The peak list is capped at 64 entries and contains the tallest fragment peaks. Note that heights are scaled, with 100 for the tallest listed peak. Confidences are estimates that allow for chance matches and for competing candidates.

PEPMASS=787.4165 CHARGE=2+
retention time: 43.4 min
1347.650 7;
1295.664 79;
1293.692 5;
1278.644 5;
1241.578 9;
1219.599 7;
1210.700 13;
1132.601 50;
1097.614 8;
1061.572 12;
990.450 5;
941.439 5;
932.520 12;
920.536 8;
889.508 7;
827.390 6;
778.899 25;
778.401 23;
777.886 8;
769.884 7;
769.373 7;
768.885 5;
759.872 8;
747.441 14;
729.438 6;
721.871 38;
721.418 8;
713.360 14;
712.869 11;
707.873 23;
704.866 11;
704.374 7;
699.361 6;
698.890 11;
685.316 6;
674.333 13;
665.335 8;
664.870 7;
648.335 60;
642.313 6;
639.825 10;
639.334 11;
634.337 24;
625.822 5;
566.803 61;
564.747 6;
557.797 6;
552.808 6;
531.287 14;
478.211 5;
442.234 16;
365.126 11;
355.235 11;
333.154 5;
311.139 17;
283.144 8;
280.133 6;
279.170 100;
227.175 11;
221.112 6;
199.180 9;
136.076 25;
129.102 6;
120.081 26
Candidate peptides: {"LLQKTYGQEAYFI": 0.99}
PTMs: none | Error: -0.2 ppm | Observed mass: 1572.818 Da | Residues whose order the peaks leave open: K4-T5, G7-Q8
Peak assignments:
279.170 → y2 +FI
442.234 → y3 +Y
642.313 → y5 +EA
827.390 → y7 +GQ
990.450 → y8 +Y
1219.599 → y10 +KT
1347.650 → y11 +Q
674.333 → y11++
227.175 → b2 +LL
355.235 → b3 +Q
747.441 → b6 +KTY
932.520 → b8 +GQ
1061.572 → b9 +E
531.287 → b9++
1132.601 → b10 +A
566.803 → b10++
1295.664 → b11 +Y
648.335 → b11++
721.871 → b12++ +F
557.797 → b10-H2O++
1278.644 → b11-NH3
639.334 → b11-H2O++
639.825 → b11-NH3++
712.869 → b12-H2O++
713.360 → b12-NH3++
199.180 → a2
778.899 → parent-NH3++
283.144 → internal-YF-CO
311.139 → internal-YF
120.081 → imm F
136.076 → imm Y

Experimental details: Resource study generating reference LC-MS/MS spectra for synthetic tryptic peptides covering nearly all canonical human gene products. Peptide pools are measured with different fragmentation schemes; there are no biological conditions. Sample details: run type: standard. Fragmentation was carried out by HCD. Origin: chemical peptide synthesis.